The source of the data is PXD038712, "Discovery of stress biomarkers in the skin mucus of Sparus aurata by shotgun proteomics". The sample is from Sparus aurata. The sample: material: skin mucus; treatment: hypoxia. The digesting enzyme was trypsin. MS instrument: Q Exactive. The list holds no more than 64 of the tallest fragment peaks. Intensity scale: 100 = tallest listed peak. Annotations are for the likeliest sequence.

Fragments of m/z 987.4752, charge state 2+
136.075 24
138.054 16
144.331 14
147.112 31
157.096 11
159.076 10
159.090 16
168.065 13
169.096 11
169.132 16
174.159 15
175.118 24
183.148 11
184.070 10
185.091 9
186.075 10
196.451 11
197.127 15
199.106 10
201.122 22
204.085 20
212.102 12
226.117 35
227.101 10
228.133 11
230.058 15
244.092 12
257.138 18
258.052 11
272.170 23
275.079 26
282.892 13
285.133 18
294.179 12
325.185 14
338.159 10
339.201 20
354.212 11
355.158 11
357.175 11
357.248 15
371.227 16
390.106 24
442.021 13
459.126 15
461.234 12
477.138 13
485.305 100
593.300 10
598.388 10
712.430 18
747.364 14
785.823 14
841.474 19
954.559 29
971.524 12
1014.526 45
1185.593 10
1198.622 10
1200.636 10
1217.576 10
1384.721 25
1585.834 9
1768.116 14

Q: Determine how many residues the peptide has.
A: Peptide length = 17 residues.

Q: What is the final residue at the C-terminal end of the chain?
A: K (lysine).

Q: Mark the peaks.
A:
mz,ion
147.112,y1+
485.305,y4+
598.388,y5+
712.430,y6+
841.474,y7+
954.559,y8+
1384.721,y12+
275.079,b2+
390.106,b3+
477.138,b4+
371.227,y3-NH3+
258.052,b2-NH3+
459.126,b4-H2O+
325.185,internal-NLP
339.201,internal-LPQ
357.175,internal-IEN

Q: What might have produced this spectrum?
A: C(+57.02)NDSLDDTVIENLPQIK (confidence 99%)

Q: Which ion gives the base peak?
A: The ion y4+ gives the peak at m/z 485.305; it corresponds to the last 4 residues (PQIK), charge 1+.

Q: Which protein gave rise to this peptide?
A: Uncharacterized protein (A0A671Y9Q5), residues 321 to 337.

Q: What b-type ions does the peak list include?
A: b2, b3 and b4.